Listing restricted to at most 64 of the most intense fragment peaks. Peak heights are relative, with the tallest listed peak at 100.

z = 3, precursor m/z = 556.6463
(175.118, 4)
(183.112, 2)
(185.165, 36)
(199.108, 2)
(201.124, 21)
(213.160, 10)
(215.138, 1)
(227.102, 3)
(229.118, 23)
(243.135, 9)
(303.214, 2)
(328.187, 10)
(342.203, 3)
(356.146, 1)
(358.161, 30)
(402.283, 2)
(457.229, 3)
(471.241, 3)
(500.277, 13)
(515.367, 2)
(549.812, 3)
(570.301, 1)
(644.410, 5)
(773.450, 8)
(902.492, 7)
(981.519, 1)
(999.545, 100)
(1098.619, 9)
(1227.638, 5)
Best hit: VLDLEVPEEELVKR (confident)
Mods: none; Calculated mass: 1666.9142 Da; Mass error: +1.7 ppm; Matched intensity: 97%; Taxon: Sordaria macrospora; Observed mass: 1666.917 Da
Fragment assignments:
y(1) 175.118
a(2) 185.165
int(PE-CO) 199.108
int(LD-CO) 201.124
b(2) 213.160
int(LE-CO) 215.138
int(PE) 227.102
int(LD) 229.118
int(LE) 243.135
y(2) 303.214
b(3) 328.187
int(LDL) 342.203
int(PEE) 356.146
int(DLE) 358.161
y(3) 402.283
int(DLEV) 457.229
int(LDLE) 471.241
y(8)++ 500.277
y(4) 515.367
y(9)++ 549.812
y(5) 644.410
y(6) 773.450
y(7) 902.492
y(8) 999.545
y(9) 1098.619

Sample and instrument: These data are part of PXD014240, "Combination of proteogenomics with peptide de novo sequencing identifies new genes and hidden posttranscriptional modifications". Sample species: Sordaria macrospora. Experimental condition: strain: R19027 (wild type); genotype: wild type; genome: PRJNA391581; material: mycelium; time: 7 days; medium: BMM liquid medium; method: trypsin digestion, pH 8. Protease used: trypsin.